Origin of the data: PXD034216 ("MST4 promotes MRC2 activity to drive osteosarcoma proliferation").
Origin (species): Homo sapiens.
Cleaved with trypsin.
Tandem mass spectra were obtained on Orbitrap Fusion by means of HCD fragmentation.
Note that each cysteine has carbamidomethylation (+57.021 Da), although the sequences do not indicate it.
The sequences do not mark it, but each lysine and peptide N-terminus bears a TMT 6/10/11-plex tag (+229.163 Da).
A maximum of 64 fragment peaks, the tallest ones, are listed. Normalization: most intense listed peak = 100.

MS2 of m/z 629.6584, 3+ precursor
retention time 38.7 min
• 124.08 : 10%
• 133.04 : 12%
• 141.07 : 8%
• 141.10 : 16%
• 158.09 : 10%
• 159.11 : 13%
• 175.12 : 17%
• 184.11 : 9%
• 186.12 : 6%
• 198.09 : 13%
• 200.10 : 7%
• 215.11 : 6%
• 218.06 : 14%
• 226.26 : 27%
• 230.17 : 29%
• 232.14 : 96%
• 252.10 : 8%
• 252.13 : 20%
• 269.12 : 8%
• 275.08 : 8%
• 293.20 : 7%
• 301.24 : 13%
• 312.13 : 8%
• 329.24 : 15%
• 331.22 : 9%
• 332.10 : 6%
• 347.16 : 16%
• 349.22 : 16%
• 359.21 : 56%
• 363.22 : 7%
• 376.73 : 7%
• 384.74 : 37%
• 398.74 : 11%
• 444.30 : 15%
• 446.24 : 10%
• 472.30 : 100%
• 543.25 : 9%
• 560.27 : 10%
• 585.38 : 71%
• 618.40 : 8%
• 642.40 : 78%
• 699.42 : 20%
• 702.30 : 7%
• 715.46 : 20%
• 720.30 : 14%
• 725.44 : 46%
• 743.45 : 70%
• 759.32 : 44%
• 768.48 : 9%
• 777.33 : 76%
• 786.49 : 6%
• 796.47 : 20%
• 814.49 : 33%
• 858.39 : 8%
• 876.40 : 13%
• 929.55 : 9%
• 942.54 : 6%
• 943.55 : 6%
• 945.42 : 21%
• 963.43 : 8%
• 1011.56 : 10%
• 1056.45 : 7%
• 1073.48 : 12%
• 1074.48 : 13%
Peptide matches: {"EILGTAQS[-18.0106]VGCNVDGR": 0.90}
Modified residues: dehydration on S8
Chemical formula: C75[13C]4H132N23[15N]O27S
Theoretical neutral mass: 1885.9519 Da
Precursor error: +0.8 ppm
Backbone bonds with an ion: 15 of 15
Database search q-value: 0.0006
Peak labels: y(1) +R (175.12) | y(2) +G (232.14) | y(3) +D (347.16) | y(4) +V (446.24) | y(5) +N (560.27) | y(6) +C (720.30) | y(7) +G (777.33) | y(8) +V (876.40) | y(9) +S[-18.0106] (945.42) | y(10) +Q (1073.48) | b(1) +E (359.21) | b(2) +I (472.30) | b(3) +L (585.38) | b(4) +G (642.40) | b(5) +T (743.45) | b(6) +A (814.49) | b(7) +Q (942.54) | b(8) +S[-18.0106] (1011.56) | y(1)-NH3 (158.09) | y(2)-NH3 (215.11) | y(5)-NH3 (543.25) | y(6)-H2O (702.30) | y(7)-H2O (759.32) | y(8)-H2O (858.39) | y(10)-NH3 (1056.45) | b(5)-H2O (725.44) | b(6)-H2O (796.47) | a(1) (331.22) | a(2) (444.30) | a(5) (715.46) | a(6) (786.49) | internal-QS[-18.0106] (198.09) | internal-AQ (200.10) | internal-GC (218.06) | internal-AQS[-18.0106] (269.12) | internal-CN (275.08) | internal-GCN (332.10) | immonium C(cam) (133.04) | cleaved tag (230.17) | b(7) iso1 (943.55) | y(10) iso1 (1074.48)